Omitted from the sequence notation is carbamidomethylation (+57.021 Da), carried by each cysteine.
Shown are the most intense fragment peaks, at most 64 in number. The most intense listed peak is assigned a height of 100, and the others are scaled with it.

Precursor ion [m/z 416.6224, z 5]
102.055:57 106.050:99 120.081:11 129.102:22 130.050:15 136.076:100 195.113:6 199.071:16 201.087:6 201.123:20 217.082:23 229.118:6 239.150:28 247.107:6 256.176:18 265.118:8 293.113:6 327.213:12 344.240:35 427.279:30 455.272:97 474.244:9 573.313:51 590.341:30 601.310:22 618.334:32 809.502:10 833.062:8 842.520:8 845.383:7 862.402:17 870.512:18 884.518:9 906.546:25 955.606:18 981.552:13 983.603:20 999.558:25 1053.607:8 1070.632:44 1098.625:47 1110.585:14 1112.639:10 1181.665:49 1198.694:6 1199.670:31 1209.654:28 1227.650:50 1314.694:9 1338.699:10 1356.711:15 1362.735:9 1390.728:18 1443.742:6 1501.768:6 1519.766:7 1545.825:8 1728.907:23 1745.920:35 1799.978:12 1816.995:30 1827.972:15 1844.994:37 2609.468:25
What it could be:
#1 VRAQYEDIARKSKAEVES, 0.99
Modifications: none | Molecular formula: C88H147N27O31 | Calculated monoisotopic mass: 2078.0756 Da | Explained intensity: 54% | Bonds covered: 8 of 17 | Source protein: Keratin, type II cytoskeletal 4 (Krt4, P07744) | Protein's organism: Mus musculus | Residues the ladder does not order: V1-R2, E6-D7, I8-E15
Fragment ions: Imm-Y at 136.076, y1 at 106.050, b4 at 455.272, Imm-E at 102.055, b16 at 1844.994, b15 at 1745.920, b5 at 618.334, y11-H2O at 1199.670, a4 at 427.279, a16 at 1816.995, a5 at 590.341, b2-NH3 at 239.150, y2-H2O at 217.082, b15-NH3 at 1728.907, b5-NH3 at 601.310, int DI-CO at 201.123, b2 at 256.176, b7 at 862.402, b16-NH3 at 1827.972, b3 at 327.213, b2-NH3++ at 120.081, y12-H2O at 1314.694, int YE-CO at 265.118, b7-NH3 at 845.383, int DI at 229.118, int AE at 201.087, int YE at 293.113, y13-H2O at 1443.742

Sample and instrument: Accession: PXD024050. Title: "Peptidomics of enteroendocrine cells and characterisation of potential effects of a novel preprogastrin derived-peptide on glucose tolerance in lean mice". This sample is of Mus musculus origin. No protease was added before measurement. Mass spectrometer: Q Exactive.